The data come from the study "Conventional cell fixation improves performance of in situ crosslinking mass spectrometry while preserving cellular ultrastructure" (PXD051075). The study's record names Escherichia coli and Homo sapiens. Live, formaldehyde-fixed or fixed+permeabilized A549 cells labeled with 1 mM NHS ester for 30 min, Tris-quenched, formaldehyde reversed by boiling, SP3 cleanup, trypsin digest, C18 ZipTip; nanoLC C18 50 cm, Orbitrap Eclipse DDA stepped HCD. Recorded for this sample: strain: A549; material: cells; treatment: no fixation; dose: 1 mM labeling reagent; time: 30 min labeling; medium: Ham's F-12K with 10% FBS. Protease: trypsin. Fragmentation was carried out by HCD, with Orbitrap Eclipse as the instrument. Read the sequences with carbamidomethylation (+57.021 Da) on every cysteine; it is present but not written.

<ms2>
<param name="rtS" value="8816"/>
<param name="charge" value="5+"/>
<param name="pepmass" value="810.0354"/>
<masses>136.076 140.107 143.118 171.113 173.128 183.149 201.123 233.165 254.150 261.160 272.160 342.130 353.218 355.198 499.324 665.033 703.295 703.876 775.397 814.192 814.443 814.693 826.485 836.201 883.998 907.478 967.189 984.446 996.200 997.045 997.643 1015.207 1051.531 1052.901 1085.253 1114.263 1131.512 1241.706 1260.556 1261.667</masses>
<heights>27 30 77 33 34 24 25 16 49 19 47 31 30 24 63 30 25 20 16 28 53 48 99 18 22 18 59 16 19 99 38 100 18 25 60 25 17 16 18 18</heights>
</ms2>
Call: GITVTAYSPLGSPDRPWAK[Propionyl]PEDPSLLEDPKIKEIAAK
P(correct): 0.30
Observed mass: 4045.141 Da
Peak labels: 136.076 = immonium Y; 143.118 = a(2); 171.113 = b(2); 201.123 = y(2)-NH3; 254.150 = b(3)-H2O; 272.160 = b(3); 342.130 = internal-PED; 353.218 = b(4)-H2O; 355.198 = internal-SPLG; 499.324 = y(9)(2+); 665.033 = y(18)(3+); 775.397 = b(8)-H2O; 826.485 = y(15)(2+); 883.998 = y(16)(2+); 967.189 = y(25)(3+); 996.200 = y(26)(3+); 997.045 = y(18)(2+); 997.643 = y(9); 1015.207 = y(27)(3+); 1052.901 = y(28)(3+); 1085.253 = y(29)(3+); 1114.263 = y(30)(3+); 1241.706 = y(11)